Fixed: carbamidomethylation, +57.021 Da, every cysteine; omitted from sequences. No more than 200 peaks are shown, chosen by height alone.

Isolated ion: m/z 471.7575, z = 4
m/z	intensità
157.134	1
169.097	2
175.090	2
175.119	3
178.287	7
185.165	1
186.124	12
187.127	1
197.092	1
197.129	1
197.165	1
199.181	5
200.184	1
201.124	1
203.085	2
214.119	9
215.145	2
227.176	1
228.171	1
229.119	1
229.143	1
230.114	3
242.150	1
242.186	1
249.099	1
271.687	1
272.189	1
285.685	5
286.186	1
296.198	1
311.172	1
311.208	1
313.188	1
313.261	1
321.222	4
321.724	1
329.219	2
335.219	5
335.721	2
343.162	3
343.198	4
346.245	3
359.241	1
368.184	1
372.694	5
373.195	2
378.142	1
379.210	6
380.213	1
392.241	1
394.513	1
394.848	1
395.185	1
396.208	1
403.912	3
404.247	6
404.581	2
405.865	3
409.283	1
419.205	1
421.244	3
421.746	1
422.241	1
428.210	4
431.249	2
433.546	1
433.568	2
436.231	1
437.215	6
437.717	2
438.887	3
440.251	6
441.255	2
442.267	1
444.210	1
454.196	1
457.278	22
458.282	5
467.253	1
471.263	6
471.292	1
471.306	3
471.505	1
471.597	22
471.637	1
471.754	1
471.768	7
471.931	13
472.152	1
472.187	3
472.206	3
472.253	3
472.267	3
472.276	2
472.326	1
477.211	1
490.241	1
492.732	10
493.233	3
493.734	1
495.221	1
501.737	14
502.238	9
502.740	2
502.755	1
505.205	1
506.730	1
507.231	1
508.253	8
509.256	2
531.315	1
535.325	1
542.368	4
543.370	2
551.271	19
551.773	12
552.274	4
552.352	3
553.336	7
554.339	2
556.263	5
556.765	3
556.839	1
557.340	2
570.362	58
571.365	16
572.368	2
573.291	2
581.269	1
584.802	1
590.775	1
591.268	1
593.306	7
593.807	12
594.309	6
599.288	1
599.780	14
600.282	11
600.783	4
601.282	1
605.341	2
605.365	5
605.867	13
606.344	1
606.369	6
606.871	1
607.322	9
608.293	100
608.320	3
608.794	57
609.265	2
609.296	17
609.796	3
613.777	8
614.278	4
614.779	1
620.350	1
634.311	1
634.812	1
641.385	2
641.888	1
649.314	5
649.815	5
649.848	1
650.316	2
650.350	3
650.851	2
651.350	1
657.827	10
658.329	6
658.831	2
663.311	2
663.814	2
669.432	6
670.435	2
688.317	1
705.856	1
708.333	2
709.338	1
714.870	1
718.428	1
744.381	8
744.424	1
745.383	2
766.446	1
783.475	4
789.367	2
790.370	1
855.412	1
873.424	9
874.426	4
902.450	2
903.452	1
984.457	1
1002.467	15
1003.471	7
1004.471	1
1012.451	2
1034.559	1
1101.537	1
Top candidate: KVTQLVNVEEHVEGFR, 99%
Molecular formula: C83H134N24O26; Precursor error: +5.7 ppm; Intensity explained: 70%; Bonds covered: 13 of 15; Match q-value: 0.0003; Taxon: Escherichia coli; Precursor neutral mass: 1883.001 Da
Fragment assignments: 175.119: y(1) | 379.210: y(3) | 508.253: y(4) | 607.322: y(5) | 744.381: y(6) | 372.694: y(6)²⁺ | 873.424: y(7) | 437.215: y(7)²⁺ | 1002.467: y(8) | 501.737: y(8)²⁺ | 1101.537: y(9) | 551.271: y(9)²⁺ | 608.293: y(10)²⁺ | 405.865: y(10)³⁺ | 657.827: y(11)²⁺ | 438.887: y(11)³⁺ | 228.171: b(2) | 329.219: b(3) | 457.278: b(4) | 229.143: b(4)²⁺ | 570.362: b(5) | 285.685: b(5)²⁺ | 669.432: b(6) | 335.219: b(6)²⁺ | 783.475: b(7) | 392.241: b(7)²⁺ | 490.241: y(4)-H2O | 855.412: y(7)-H2O | 428.210: y(7)-H2O²⁺ | 984.457: y(8)-H2O | 492.732: y(8)-H2O²⁺ | 599.288: y(10)-H2O²⁺ | 599.780: y(10)-NH3²⁺ | 649.314: y(11)-NH3²⁺ | 705.856: y(12)-NH3²⁺ | 311.208: b(3)-H2O | 440.251: b(4)-NH3 | 552.352: b(5)-H2O | 553.336: b(5)-NH3 | 766.446: b(7)-NH3 | 542.368: a(5) | 467.253: precursor-H2O⁴⁺ | 471.754: precursor⁴⁺ | 186.124: internal-VN-CO | 201.124: internal-VT | 214.119: internal-VN | 229.119: internal-VE | 230.114: internal-TQ | 242.150: internal-QL | 313.188: internal-VNV | 343.162: internal-NVE | 343.198: internal-TQL | 442.267: internal-VTQL | 472.206: internal-NVEE | 495.221: internal-VEEH | 187.127: internal-VN-CO 13C | 286.186: b(5)²⁺ 13C | 335.721: b(6)²⁺ 13C | 373.195: y(6)²⁺ 13C | 380.213: y(3) 13C | 437.717: y(7)²⁺ 13C | 441.255: b(4)-NH3 13C | 458.282: b(4) 13C | 493.233: y(8)-H2O²⁺ 13C | 493.734: y(8)-H2O²⁺ 13C2 | 502.238: y(8)²⁺ 13C | 502.740: y(8)²⁺ 13C2 | 509.256: y(4) 13C | 543.370: a(5) 13C | 551.773: y(9)²⁺ 13C | 552.274: y(9)²⁺ 13C2 | 554.339: b(5)-NH3 13C | 571.365: b(5) 13C | 572.368: b(5) 13C2 | 600.282: y(10)-NH3²⁺ 13C | 600.783: y(10)-NH3²⁺ 13C2 | 601.282: y(10)-NH3²⁺ 13C3 | 608.320: y(5) 13C | 608.794: y(10)²⁺ 13C | 609.296: y(10)²⁺ 13C2 | 609.796: y(10)²⁺ 13C3 | 649.815: y(11)-NH3²⁺ 13C | 650.316: y(11)-NH3²⁺ 13C2 | 658.329: y(11)²⁺ 13C | 658.831: y(11)²⁺ 13C2 | 670.435: b(6) 13C | 745.383: y(6) 13C | 874.426: y(7) 13C | 1003.471: y(8) 13C | 1004.471: y(8) 13C2

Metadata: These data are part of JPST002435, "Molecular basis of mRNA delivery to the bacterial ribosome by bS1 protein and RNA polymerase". The sample derives from Escherichia coli. Conditions of this sample: fraction: peptide SEC fraction 10. The protein sample was treated with trypsin for digestion. How were the spectra acquired? On Orbitrap Fusion Lumos, using HCD.